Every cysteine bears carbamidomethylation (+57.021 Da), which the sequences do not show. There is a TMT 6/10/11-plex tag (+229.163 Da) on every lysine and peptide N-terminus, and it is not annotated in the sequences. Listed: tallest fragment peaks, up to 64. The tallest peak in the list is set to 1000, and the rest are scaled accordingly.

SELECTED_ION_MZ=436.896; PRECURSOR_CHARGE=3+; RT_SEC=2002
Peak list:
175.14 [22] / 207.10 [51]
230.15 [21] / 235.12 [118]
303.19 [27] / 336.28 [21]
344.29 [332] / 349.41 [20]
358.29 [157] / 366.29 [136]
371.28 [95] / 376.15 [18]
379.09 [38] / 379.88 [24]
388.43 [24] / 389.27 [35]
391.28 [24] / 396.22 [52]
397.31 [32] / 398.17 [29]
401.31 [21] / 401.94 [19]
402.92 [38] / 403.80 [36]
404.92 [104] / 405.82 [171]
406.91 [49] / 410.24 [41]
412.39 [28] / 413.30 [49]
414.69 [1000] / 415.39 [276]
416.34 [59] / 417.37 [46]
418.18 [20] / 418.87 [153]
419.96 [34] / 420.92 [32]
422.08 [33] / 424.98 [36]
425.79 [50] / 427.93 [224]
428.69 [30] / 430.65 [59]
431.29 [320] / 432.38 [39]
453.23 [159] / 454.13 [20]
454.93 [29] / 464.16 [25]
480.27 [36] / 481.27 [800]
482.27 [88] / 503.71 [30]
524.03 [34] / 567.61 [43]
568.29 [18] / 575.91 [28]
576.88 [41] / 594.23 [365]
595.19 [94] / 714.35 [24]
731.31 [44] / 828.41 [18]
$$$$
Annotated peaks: 175.14 -> y1, 303.19 -> y3, 594.23 -> y5, 731.31 -> y6, 366.29 -> y6++, 828.41 -> y7, 414.69 -> y7++, 344.29 -> b1, 481.27 -> b2, 358.29 -> b4++, 453.23 -> a2, 482.27 -> b2 M+1, 595.19 -> y5 M+1
What it could be: {"NHPHYQAGR": "99%"}
Molecular formula: C54[13C]4H86N19[15N]O15
Intensity explained: 53%
Bond coverage: 6 of 8
Neutral mass: 1307.666 Da
Specificity: one end was not made by the enzyme

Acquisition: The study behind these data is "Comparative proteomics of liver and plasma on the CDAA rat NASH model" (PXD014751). Species sampled: Rattus norvegicus. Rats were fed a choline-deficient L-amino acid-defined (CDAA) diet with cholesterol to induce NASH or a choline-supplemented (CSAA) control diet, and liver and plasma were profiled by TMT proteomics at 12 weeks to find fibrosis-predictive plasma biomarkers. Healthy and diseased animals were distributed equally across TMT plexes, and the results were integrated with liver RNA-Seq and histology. Recorded for this sample: strain: Han Wistar (RjHan:WI); time: 12 weeks on diet; diet: CDAA and CSAA animals mixed in one TMT plex. The protease used was trypsin. Acquisition: CID on Orbitrap Fusion Lumos. The fragment scans are low resolution (about ±0.5 m/z).